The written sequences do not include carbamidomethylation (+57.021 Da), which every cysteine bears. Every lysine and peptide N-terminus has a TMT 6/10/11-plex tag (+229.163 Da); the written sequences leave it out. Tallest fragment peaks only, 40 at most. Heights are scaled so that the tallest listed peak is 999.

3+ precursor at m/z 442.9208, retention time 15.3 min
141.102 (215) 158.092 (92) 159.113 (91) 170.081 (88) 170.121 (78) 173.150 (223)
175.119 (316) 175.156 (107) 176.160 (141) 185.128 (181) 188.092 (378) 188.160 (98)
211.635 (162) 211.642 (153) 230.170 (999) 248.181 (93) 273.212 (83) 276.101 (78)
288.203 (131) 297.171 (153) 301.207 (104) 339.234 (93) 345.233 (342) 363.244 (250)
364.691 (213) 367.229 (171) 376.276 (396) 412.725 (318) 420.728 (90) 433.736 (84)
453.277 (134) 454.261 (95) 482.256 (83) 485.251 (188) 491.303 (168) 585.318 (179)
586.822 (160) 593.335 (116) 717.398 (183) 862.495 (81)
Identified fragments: [(376.276, "y1"), (491.303, "y2"), (717.398, "y4"), (367.229, "b1"), (454.261, "b2"), (593.335, "b3-NH3"), (297.171, "b3-NH3²⁺"), (339.234, "a1"), (230.170, "intact tag")]
Potential peptides:
1) HSRPEDK	confident
Mods: only the fixed ones | Calculated monoisotopic mass: 1325.7457 Da | Precursor error: -3.9 ppm | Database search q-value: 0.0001 | Measured neutral mass: 1325.741 Da

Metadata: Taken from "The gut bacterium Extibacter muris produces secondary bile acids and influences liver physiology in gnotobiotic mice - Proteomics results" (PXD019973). Sample source (organism): Mus musculus. Conditions of this sample: material: liver. Digestion: trypsin. The instrument was Q Exactive HF.